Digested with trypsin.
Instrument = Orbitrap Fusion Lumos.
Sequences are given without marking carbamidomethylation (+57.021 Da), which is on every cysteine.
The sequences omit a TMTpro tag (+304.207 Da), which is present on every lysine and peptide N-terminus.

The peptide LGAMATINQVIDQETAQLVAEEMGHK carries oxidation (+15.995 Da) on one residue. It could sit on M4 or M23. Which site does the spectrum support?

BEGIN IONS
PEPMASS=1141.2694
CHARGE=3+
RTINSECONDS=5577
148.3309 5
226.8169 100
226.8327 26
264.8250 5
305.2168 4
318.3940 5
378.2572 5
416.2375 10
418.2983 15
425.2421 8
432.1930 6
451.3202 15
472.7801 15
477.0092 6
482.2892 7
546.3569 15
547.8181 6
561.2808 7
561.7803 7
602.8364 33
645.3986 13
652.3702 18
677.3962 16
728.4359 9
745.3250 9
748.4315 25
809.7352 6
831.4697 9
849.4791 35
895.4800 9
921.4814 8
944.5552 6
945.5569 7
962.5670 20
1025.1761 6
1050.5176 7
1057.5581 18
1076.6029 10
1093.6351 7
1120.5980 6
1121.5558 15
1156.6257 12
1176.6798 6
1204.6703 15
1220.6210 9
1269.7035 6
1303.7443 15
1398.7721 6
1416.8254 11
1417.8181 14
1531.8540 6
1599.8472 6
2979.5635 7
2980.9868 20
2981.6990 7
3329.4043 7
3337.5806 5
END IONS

M23 is the site: LGAMATINQVIDQETAQLVAEEM(+15.99)GHK. The observation of b5 at 748.4315, b6 at 849.4791 and b7 at 962.5670 is consistent with M23 and inconsistent with M4.

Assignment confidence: 99%
Fragment annotation:
whole tag	305.2168
b1	418.2983
y1	451.3202
b3	546.3569
y7++	561.2808
y7++ M+1	561.7803
y3	645.3986
b4	677.3962
y4-CH4SO	728.4359
b5	748.4315
b6-H2O	831.4697
b6	849.4791
y5	921.4814
b7-H2O	944.5552
b7-H2O M+1	945.5569
b7	962.5670
y6	1050.5176
y7-CH4SO	1057.5581
b8	1076.6029
y7	1121.5558
y8-CH4SO	1156.6257
b9	1204.6703
y8	1220.6210
y9-CH4SO	1269.7035
b10	1303.7443
b11	1416.8254
b11 M+1	1417.8181
b12	1531.8540